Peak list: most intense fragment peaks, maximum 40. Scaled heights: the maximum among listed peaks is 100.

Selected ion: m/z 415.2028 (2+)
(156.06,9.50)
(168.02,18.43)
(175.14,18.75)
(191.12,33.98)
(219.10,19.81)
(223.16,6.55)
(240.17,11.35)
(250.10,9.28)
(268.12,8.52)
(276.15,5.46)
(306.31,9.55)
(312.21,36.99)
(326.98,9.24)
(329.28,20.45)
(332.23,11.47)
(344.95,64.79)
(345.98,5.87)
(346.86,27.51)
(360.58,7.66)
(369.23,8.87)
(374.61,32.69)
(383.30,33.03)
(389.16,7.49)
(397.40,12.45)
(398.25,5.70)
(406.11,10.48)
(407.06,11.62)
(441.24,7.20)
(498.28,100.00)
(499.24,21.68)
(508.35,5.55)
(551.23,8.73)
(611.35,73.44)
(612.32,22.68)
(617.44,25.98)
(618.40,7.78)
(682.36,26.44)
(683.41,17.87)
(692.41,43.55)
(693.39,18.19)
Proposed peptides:
* M(ox)ALGEHR [0.99]
Modified residues: oxidation on M1; Elemental formula: C33H56N12O11S; Error: -0.2 ppm; Bonds covered: 6 of 6; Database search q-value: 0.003; Order taken from the database: none
Labelled peaks: [(175.14, "y1"), (191.12, "a2"), (219.10, "b2"), (306.31, "y5^2"), (312.21, "y2"), (332.23, "b3"), (389.16, "b4"), (406.11, "precursor-H2O^2"), (441.24, "y3"), (498.28, "y4"), (499.24, "y4 iso1"), (611.35, "y5"), (612.32, "y5 iso1"), (682.36, "y6")]

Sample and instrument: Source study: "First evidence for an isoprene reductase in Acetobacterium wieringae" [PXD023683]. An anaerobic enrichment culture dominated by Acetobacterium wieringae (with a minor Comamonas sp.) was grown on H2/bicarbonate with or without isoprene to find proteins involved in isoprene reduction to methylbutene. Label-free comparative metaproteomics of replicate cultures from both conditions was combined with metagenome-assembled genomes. Digest: trypsin. Which instrument and fragmentation? Orbitrap Fusion Lumos and HCD. Fragment m/z values are accurate only to about 0.5.